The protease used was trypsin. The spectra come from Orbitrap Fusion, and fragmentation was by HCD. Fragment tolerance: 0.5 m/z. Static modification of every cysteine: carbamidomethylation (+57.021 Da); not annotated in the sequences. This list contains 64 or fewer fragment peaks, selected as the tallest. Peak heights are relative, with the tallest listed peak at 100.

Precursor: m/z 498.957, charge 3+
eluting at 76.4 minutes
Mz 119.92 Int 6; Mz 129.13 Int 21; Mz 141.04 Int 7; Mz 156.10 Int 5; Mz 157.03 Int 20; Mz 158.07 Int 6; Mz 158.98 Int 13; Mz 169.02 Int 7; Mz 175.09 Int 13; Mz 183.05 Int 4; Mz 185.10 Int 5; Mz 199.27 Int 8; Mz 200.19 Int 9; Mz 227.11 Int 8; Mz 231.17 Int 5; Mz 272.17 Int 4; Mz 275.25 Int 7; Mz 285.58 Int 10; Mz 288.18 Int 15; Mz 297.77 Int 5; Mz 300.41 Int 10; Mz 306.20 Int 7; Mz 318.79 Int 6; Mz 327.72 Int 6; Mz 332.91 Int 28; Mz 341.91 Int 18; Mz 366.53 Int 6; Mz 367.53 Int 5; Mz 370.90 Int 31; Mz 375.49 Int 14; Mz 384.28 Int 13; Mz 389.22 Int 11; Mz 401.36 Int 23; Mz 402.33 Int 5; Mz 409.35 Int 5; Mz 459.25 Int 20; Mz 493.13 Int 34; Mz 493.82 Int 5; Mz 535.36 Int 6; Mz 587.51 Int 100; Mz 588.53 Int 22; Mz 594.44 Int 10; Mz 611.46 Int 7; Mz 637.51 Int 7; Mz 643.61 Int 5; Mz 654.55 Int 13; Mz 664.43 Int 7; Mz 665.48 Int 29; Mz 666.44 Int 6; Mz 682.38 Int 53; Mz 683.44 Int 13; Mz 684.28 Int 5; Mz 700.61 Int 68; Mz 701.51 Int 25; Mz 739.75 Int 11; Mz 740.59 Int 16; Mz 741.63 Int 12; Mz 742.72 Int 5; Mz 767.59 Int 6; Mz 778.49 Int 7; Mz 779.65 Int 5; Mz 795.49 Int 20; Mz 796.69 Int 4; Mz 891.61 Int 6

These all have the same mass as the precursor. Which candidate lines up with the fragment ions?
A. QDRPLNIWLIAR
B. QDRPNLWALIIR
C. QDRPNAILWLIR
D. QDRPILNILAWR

C, that is, QDRPNAILWLIR. Matched b and y ions per candidate: 3 for A, 7 for B, 12 for C and 3 for D.

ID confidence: 0.99
Matched peaks: {"587.51": "y4", "700.61": "y5", "682.38": "b6", "493.13": "parent-H2O^3+", "332.91": "b6-H2O^2+", "701.51": "y5 13C", "401.36": "y3", "588.53": "y4 13C", "795.49": "b7", "341.91": "b6^2+", "288.18": "y2", "384.28": "y3-NH3", "158.98": "immonium W", "683.44": "b6 13C", "175.09": "y1", "594.44": "b5-NH3", "227.11": "b2-NH3", "664.43": "b6-H2O", "611.46": "b5", "402.33": "y3 13C"}